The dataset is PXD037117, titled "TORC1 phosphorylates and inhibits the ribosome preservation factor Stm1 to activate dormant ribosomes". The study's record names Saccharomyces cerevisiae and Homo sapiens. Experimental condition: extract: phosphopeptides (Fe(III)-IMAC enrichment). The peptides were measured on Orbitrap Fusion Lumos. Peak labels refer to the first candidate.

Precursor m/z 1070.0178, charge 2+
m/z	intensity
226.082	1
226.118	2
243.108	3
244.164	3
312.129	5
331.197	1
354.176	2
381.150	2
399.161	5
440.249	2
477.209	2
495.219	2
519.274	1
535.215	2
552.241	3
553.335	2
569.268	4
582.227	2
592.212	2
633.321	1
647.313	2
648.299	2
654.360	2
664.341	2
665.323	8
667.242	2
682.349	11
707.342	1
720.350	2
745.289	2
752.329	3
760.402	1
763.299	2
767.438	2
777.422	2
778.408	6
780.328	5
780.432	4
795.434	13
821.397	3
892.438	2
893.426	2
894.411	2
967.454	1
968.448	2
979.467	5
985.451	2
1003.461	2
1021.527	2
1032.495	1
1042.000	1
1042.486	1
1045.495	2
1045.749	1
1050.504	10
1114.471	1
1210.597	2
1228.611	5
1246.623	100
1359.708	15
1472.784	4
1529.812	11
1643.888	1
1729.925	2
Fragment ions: 226.082 b2-NH3 | 243.108 b2 | 244.164 y2 | 312.129 b3-H3PO4 | 331.197 y3 | 399.161 b4-H3PO4 | 519.274 y5 | 569.268 b6-H3PO4 | 592.212 b5-H2O | 633.321 y6 | 667.242 b6 | 682.349 b7-H3PO4 | 720.350 y7 | 752.329 a7 | 763.299 b7-NH3 | 780.328 b7 | 795.434 b8-H3PO4 | 821.397 y8 | 892.438 y9 | 979.467 y10 | 1032.495 y11-H2O | 1050.504 y11 | 1228.611 y13-H2O | 1246.623 y13 | 1359.708 y14 | 1472.784 y15 | 1529.812 y16 | 1729.925 y18
Peptide call: NQS(ph)SLGLIPVASATSNTSSPK
ID confidence: high, 95%
Modified residues: phosphorylation on S3
Molecular formula: C86H148N25O36P
Calculated mass: 2138.0256 Da
Share of listed intensity explained: 74%
Cleavages seen: 15 of 20
Order not fixed by the main ion series: N1-Q2, S4-L5, P9-V10, T17-S18, P20-K21